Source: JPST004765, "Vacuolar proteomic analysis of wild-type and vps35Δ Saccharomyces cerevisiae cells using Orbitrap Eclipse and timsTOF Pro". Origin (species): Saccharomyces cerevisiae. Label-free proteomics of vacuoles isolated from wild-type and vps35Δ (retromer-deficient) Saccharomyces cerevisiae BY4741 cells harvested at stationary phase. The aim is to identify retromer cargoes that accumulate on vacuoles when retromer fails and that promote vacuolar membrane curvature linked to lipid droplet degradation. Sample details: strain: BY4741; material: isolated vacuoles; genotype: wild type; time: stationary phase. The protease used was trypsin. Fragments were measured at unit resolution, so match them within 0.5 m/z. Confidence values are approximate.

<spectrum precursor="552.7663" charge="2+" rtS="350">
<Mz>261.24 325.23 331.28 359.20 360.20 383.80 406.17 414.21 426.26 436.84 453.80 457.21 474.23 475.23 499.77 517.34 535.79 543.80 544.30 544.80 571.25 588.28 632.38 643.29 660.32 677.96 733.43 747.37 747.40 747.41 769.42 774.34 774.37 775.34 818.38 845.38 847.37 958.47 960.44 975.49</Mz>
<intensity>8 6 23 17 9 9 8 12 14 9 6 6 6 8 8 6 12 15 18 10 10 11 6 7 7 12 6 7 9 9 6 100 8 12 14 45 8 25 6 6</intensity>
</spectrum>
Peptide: RSDDNADALK
Assignment confidence: 0.99
PTMs: none; Matched intensity: 51%; Bond coverage: 6 of 9; From protein: Adenylate kinase (ADK1, P07170); Position in protein: 167-176; Stretches of unproven order: R1-D3, A6-D7
Assigned peaks:
331.28 y3
359.20 b3
457.21 b4-NH3
474.23 b4
517.34 y5
543.80 p-H2O++
571.25 b5-NH3
588.28 b5
774.34 b7
845.38 b8
958.47 b9